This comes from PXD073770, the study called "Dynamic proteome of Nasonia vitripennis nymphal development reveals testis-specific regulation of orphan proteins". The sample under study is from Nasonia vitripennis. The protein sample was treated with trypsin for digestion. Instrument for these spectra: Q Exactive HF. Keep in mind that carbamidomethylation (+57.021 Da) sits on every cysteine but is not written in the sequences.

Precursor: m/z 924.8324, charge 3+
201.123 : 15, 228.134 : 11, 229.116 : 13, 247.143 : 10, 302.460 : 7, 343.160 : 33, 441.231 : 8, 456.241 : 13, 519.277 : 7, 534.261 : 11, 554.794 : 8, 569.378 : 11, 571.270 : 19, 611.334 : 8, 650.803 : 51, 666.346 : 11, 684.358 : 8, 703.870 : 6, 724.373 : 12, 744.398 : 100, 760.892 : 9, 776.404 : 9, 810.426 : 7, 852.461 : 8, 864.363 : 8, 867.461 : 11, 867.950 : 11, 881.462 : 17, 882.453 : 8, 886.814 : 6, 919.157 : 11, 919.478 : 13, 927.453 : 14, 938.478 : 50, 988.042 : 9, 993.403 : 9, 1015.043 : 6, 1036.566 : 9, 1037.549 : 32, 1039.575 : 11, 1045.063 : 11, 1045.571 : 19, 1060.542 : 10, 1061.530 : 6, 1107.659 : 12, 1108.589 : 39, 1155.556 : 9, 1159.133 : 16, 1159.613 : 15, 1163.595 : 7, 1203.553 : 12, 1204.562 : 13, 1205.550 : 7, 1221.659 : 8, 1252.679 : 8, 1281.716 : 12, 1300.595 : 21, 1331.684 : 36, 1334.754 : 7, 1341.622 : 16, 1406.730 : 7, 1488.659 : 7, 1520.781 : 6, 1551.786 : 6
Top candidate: DLNLDINKLNVNGGAIAVGHPLGASGSR (99%)
Elemental formula: C118H198N38O39 | Monoisotopic mass: 2771.4678 Da | Mass error: +2.7 ppm | Protein match: Uncharacterized protein (100115937, A0A7M7GG25) | Position in protein: 335-362 | Species: Nasonia vitripennis | Neutral mass: 2771.475 Da | Residues whose order the peaks leave open: D1-L2, K8-L9, G13-A15, P21-L22, G23-R28
Annotated peaks: 534.261 -> y6, 744.398 -> y8 +PL, 881.462 -> y9 +H, 441.231 -> y9++, 938.478 -> y10 +G, 1037.549 -> y11 +V, 519.277 -> y11++, 1108.589 -> y12 +A, 554.794 -> y12++, 1221.659 -> y13 +I, 611.334 -> y13++, 1406.730 -> y16 +GGA, 703.870 -> y16++, 1520.781 -> y17 +N, 760.892 -> y17++, 810.426 -> y18++ +V, 867.461 -> y19++ +N, 988.042 -> y21++ +KL, 1045.063 -> y22++ +N, 1159.133 -> y24++ +DI, 229.116 -> b2 +DL, 343.160 -> b3 +N, 456.241 -> b4 +L, 571.270 -> b5 +D, 684.358 -> b6 +I, 1039.575 -> b9 +NKL, 1252.679 -> b11 +NV, 1551.786 -> b15, 776.404 -> b15++, 1015.043 -> b20++, 1036.566 -> y22-NH3++, 666.346 -> b6-H2O, 201.123 -> a2, 919.157 -> parent-NH3+++, 228.134 -> int LN, 1045.571 -> y22++ M+1